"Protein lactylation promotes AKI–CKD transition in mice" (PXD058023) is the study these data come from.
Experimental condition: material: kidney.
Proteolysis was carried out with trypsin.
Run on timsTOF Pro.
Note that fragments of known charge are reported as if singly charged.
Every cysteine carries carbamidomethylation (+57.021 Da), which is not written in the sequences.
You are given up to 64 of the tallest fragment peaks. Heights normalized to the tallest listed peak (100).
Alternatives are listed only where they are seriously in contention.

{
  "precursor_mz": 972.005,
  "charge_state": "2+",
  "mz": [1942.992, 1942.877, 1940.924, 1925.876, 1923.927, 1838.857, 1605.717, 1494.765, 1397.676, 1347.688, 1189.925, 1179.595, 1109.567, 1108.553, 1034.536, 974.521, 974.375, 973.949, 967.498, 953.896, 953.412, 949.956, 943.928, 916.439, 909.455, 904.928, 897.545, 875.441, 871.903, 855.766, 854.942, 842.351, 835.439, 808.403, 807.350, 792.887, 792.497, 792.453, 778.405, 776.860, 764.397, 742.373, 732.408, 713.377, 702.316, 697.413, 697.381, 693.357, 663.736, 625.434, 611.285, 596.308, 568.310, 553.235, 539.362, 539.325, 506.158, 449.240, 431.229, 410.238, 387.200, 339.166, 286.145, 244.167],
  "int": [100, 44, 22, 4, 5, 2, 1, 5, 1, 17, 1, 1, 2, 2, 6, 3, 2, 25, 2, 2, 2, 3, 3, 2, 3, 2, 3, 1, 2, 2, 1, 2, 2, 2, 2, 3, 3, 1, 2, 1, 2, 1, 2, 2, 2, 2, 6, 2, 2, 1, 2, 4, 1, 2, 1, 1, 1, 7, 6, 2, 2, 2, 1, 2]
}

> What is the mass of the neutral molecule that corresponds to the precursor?
A neutral mass of 1941.995 Da follows from (m/z − 1.00728) × 2.

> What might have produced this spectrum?
* FSK[hydroxyisobutyryl]FPAAQAPDPNEIPK	fairly confident

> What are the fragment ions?
244.17 -> y2 | 431.23 -> b3-H2O | 449.24 -> b3 | 568.31 -> a4 | 596.31 -> b4 | 693.36 -> b5 | 697.38 -> y6 | 764.40 -> b6 | 835.44 -> b7 | 854.94 -> y15(2+) | 909.46 -> y8 | 1034.54 -> b9 | 1108.55 -> y10 | 1179.60 -> y11 | 1347.69 -> y13 | 1494.77 -> y14 | 1942.99 -> parent